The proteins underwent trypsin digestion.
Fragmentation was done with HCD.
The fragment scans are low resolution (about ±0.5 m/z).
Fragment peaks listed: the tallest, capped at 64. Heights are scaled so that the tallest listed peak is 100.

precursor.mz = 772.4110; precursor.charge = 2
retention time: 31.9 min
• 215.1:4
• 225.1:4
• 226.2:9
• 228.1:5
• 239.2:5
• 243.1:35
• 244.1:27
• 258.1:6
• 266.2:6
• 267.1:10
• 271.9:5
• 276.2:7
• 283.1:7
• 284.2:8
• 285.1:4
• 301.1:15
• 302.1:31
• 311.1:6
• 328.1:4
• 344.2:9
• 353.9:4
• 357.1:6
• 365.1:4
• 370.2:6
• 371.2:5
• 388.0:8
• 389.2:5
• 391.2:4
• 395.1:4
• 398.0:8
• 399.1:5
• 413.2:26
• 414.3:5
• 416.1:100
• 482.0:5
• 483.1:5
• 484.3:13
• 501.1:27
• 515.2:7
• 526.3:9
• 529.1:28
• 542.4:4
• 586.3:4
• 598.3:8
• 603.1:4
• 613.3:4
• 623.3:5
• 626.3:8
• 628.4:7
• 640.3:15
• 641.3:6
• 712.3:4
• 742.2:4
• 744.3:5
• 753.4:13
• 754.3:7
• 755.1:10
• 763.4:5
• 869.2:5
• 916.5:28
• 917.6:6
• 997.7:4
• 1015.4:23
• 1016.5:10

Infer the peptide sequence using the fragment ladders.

Precursor m/z = 772.4110, charge = 2+, neutral mass = 1542.807 Da.

Beginning at water plus a proton (19.018), read the y ions from the C-terminus:
y2 276.2: +257.2 = a gap that may be A + W, or C(+57.02) + P, or E + K/Q, or R + T (this step gives no order)
y3 413.2: +137.0 = H
y4 526.3: +113.1 = L/I
y5 640.3: +114.0 = N
y6 753.4: +113.1 = L/I
y7 916.5: +163.1 = Y
y8 1015.4: +98.9 = V
Last y -> MH+ (whole peptide): 528.4 = an open gap

b ladder from the N-terminus, baseline proton = 1.007:
b(n) 301.1: +300.1 = a gap that may be H + Y, or N + W (this step gives no order)
b(n) 416.1: +115.0 = D
b(n) 529.1: +113.0 = L/I
b(n) 628.4: +99.3 = V

Putting the steps together: <300.1>DLVYLNLH<257.2>. This is not a full sequence. Mass does not tell L from I, so L stands for either.

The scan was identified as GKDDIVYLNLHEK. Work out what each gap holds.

300.1 Da is GKD, whose residues add up to 300.143.
257.2 Da is EK, whose residues add up to 257.138.
Peptide mass: 1542.804 Da (calculated).

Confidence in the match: near certain, 99%
Annotation: 276.2: y2; 413.2: y3; 526.3: y4; 640.3: y5; 753.4: y6; 916.5: y7; 1015.4: y8; 301.1: b3; 416.1: b4; 529.1: b5; 628.4: b6; 258.1: y2-18; 395.1: y3-18; 623.3: y5-17; 283.1: b3-18; 501.1: a5; 414.3: y3 isotope; 641.3: y5 isotope; 754.3: y6 isotope; 917.6: y7 isotope; 1016.5: y8 isotope